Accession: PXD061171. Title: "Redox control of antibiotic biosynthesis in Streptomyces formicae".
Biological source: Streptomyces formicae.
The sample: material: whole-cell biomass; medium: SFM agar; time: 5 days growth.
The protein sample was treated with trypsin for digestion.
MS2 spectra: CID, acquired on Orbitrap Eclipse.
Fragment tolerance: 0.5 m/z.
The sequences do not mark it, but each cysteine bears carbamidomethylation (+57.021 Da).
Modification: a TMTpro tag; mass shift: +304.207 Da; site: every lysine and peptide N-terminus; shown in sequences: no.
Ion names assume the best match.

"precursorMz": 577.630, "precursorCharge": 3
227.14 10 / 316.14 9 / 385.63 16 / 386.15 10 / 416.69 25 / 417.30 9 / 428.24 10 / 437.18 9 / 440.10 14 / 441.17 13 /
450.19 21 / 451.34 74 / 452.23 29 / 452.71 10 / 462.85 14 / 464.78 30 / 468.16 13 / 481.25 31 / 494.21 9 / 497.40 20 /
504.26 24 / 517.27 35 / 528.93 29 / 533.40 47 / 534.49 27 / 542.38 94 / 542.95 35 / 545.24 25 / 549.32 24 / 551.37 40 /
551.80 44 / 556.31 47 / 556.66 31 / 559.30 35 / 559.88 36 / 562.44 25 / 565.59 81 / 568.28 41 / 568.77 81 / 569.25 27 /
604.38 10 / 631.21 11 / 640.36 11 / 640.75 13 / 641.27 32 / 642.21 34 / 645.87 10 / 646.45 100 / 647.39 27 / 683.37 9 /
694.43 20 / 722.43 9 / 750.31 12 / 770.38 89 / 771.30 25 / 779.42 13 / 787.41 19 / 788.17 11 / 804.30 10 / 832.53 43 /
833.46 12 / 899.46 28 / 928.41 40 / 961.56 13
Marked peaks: {"y5": 642.21, "y7": 770.38, "y7^2": 385.63, "y8": 899.46, "y8^2": 450.19, "b2": 533.40, "b4": 832.53, "b5": 961.56, "b7^2": 545.24, "b3 or b9^2": 646.45, "y7 13C": 771.30, "b4 13C": 833.46}
Leading candidate: LDIWQ(+0.98)GASDQHR
P(correct): 98%
Other contenders: none in contention
Modified residues: deamidation on Q5
Monoisotopic mass: 1729.8708 Da
Intensity explained: 25%
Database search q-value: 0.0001
Observed mass: 1729.868 Da